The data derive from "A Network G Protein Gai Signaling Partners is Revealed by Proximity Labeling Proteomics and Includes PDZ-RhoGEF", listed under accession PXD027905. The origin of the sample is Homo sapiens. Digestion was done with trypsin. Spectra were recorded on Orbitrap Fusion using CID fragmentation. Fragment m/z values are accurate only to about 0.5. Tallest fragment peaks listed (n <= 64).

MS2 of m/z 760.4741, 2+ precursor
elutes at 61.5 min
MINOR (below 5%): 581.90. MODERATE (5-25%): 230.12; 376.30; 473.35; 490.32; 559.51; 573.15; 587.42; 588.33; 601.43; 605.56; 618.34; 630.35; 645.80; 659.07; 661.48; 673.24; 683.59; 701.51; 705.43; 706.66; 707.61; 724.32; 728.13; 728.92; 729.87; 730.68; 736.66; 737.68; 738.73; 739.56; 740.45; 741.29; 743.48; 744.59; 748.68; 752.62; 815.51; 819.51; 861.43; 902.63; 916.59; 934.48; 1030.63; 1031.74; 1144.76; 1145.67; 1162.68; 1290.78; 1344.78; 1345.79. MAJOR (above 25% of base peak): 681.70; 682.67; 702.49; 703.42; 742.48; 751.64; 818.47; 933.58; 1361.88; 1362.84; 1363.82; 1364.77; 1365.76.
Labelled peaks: 376.30 -> y1 +K(tmt), 490.32 -> y2 +N, 618.34 -> y3 +Q, 705.43 -> y4 +S, 818.47 -> y5 +I, 933.58 -> y6 +D, 587.42 -> b1 +(tmt)-K(tmt), 702.49 -> b2 +D, 815.51 -> b3 +I, 902.63 -> b4 +S, 1030.63 -> b5 +Q, 1144.76 -> b6 +N, 473.35 -> y2-17, 601.43 -> y3-17, 916.59 -> y6-17, 559.51 -> a1, 751.64 -> parent-18^2+, 588.33 -> b1 13C, 703.42 -> b2 13C, 819.51 -> y5 13C, 934.48 -> y6 13C, 1031.74 -> b5 13C, 1145.67 -> b6 13C
Call: (tmt)-K(tmt)DISQNK(tmt), 0.99
Chemical formula: C58[13C]12H121N14[15N]3O19
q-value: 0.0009
Observed mass: 1518.934 Da
Order not shown by the fragments: none